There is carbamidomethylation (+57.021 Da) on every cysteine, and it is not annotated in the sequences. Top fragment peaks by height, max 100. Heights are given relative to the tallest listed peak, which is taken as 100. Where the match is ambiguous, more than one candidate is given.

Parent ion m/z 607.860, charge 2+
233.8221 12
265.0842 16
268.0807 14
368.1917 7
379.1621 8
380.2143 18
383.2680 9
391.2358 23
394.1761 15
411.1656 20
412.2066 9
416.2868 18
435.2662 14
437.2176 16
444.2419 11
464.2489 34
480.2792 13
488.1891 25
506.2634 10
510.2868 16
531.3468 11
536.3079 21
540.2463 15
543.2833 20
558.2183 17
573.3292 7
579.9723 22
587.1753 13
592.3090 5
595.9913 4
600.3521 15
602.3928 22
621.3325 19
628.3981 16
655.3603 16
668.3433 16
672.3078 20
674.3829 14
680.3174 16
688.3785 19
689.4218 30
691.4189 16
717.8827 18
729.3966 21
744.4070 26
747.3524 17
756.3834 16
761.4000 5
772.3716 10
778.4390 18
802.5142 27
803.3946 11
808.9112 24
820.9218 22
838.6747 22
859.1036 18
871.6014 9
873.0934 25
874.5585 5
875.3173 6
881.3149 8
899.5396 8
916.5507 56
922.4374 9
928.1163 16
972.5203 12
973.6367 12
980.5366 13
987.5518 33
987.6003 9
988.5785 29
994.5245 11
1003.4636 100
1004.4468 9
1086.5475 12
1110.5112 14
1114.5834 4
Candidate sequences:
1. INANLSSVIGVK (probable, 90%)
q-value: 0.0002
Measured neutral mass: 1213.705 Da
Order not fixed by the main ion series: I1-N2, S7-V8, I9-K12
Assignments:
- y4, 416.2868
- y6, 602.3928
- y7, 689.4218
- y8, 802.5142
- y9-NH3, 899.5396
- y9, 916.5507
- y10, 987.6003

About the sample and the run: Source organism: Flavobacterium johnsoniae. The digesting enzyme was trypsin. MS/MS acquired on timsTOF Pro.